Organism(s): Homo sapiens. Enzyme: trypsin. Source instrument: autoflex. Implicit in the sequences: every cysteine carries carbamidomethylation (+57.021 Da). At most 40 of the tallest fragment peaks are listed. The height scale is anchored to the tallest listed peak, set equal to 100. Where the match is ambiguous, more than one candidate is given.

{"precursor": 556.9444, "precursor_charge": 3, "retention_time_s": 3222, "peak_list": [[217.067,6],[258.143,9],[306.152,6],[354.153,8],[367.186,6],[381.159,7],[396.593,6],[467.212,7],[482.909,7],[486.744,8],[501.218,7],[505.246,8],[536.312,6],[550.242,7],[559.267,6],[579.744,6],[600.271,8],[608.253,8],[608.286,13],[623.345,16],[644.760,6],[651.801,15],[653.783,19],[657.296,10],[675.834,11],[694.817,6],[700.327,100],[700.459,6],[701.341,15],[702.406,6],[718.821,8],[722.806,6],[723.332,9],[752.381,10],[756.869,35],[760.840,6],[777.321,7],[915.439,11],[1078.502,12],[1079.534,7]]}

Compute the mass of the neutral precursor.
That works out to 1667.811 Da: (m/z − 1.00728) × 3.

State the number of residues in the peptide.
14 residues.

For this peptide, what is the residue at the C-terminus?
Lysine, K.

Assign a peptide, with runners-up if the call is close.
GVLPSHYYESFLEK
ID confidence: 0.99

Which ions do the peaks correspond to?
258.143: y2-H2O | 536.312: y4 | 608.286: y9++ | 651.801: y10++ | 700.327: y11++ | 752.381: y6 | 756.869: y12++ | 777.321: internal-PSHYYE | 915.439: y7 | 1078.502: y8

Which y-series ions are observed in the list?
y4, y6, y7, y8, y9, y10, y11 and y12.

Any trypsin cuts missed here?
No, none.